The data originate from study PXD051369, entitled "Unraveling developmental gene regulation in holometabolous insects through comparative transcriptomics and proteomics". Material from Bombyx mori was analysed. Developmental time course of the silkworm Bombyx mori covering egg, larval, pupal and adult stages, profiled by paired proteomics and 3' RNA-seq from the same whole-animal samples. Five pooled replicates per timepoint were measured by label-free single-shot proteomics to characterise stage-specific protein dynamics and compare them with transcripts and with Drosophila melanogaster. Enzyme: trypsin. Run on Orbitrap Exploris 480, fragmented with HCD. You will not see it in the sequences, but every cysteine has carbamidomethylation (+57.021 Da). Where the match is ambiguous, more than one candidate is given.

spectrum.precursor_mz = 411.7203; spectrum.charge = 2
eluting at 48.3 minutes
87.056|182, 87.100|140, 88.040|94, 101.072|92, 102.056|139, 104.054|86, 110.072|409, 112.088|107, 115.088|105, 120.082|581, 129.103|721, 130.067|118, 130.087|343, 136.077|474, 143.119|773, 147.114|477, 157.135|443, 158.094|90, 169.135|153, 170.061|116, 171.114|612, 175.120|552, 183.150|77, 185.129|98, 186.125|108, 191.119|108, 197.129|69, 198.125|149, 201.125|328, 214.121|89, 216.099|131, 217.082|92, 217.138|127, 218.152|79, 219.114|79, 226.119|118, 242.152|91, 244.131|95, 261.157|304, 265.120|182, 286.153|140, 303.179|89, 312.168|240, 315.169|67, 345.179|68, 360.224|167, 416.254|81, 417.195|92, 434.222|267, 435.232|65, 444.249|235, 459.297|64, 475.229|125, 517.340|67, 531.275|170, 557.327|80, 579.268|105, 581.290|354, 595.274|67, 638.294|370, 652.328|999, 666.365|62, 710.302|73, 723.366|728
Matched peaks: 175.120 = y1 +R; 303.179 = y2 +Q; 434.222 = y3 +M; 581.290 = y4 +F; 652.328 = y5 +A; 723.366 = y6 +A; 171.114 = b2 +VA; 242.152 = b3 +A; 158.094 = y1-NH3; 286.153 = y2-NH3; 417.195 = y3-NH3; 143.119 = a2; 101.072 = imm Q; 104.054 = imm M; 112.088 = imm R-NH3; 120.082 = imm F
Matches:
#1 VAAFMQR: almost certain, 99%
Mods: none; Theoretical neutral mass: 821.4218 Da; Precursor mass error: +5.2 ppm; Intensity explained: 41%; Bond coverage: 6 of 6; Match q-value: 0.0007; Protein: Nuclear pore complex protein Nup154 (A0A8R2LXZ4); Position in protein: 709-715; Protein's organism: Bombyx mori; Order not shown by the fragments: none
Likely also present: KSEVITNVVNK, 3+, precursor 410.91. Ions: 147.114 = y1; 261.157 = y2; 345.179 = b3; 360.224 = y3; 444.249 = b4; 459.297 = y4